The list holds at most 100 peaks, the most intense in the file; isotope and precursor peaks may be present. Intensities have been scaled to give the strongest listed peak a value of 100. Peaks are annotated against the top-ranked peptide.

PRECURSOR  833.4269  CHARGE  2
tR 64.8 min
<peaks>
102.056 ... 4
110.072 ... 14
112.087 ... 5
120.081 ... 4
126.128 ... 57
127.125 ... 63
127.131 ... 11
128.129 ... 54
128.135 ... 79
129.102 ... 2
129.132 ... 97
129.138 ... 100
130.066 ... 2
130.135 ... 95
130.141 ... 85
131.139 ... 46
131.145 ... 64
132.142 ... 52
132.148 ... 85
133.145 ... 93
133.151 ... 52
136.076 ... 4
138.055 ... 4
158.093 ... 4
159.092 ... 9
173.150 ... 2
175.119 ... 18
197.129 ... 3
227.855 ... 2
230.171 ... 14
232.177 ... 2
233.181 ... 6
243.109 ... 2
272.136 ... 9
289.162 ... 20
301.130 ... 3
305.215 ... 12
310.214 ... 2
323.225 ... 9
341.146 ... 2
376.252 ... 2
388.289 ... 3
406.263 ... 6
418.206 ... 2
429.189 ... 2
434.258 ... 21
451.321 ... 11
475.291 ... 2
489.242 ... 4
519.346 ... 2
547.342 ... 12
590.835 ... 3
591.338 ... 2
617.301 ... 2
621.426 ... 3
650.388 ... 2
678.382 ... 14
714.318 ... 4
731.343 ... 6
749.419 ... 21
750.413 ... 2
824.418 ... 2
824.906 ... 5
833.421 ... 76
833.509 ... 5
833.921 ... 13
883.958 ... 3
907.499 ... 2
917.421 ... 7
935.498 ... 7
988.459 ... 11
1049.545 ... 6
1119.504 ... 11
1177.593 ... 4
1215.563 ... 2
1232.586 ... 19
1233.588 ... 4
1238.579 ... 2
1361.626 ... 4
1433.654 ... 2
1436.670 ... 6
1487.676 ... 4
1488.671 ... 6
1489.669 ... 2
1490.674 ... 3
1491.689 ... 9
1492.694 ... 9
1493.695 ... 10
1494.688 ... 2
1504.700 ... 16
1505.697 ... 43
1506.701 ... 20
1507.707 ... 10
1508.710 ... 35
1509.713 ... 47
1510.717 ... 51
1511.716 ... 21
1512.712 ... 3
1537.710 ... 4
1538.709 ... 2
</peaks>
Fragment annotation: tag reporter at 129.138 | tag reporter at 129.132 | tag reporter at 130.135 | tag reporter at 133.145 | tag reporter at 132.148 | tag reporter at 130.141 | tag reporter at 128.135 | parent++ at 833.421 | tag reporter at 131.145 | tag reporter at 127.125 | tag reporter at 126.128 | tag reporter at 128.129 | tag reporter at 133.151 | tag reporter at 132.142 | tag reporter at 131.139 | b_1 at 434.258 | b_4 at 749.419 | y_2 at 289.162 | y_10 at 1232.586 | y_1 at 175.119 | b_3 at 678.382 | parent++ isotope at 833.921 | whole tag at 305.215 | b_2 at 547.342 | tag reporter at 127.131 | y_9 at 1119.504 | y_8 at 988.459 | y_2-NH3 at 272.136 | imm. W at 159.092 | y_7 at 917.421 | b_5 at 935.498 | y_6 at 731.343 | a_1 at 406.263 | b_6 at 1049.545 | parent-NH3++ at 824.906 | imm. R-NH3 at 112.087 | y_4 at 489.242 | y_6-NH3 at 714.318 | y_10 isotope at 1233.588 | y_1-NH3 at 158.093 | b_7 at 1177.593 | imm. E at 102.056 | a_5 at 907.499 | y_5 at 617.301 | a_2 at 519.346 | parent-H2O++ at 824.418 | y_10-NH3 at 1215.563 | int(WNQ) at 429.189 | y_3 at 418.206 | a_3 at 650.388
Possible peptides: {"[TMTpro]-ELMAWNQAENR": "very likely, 90%"}
PTMs: a TMTpro tag on the N-terminus
Formula: C65[13C]7H113N19[15N]2O22S
Calculated mass: 1664.8265 Da
Intensity explained: 76%
Backbone bonds with an ion: 10 of 10
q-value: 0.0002
Source protein: Small ribosomal subunit protein mS26 (MRPS26, Q9BYN8)

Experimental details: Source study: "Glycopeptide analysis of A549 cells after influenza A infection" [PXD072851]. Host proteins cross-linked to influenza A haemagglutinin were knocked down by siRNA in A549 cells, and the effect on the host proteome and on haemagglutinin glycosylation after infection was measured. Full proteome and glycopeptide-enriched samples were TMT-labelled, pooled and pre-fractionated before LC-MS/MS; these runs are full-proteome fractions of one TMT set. Recorded for this sample: organism: Homo sapiens; influenza A virus; strain: A549; material: cells; fraction: F13. The proteins underwent trypsin digestion. Fragmentation | HCD.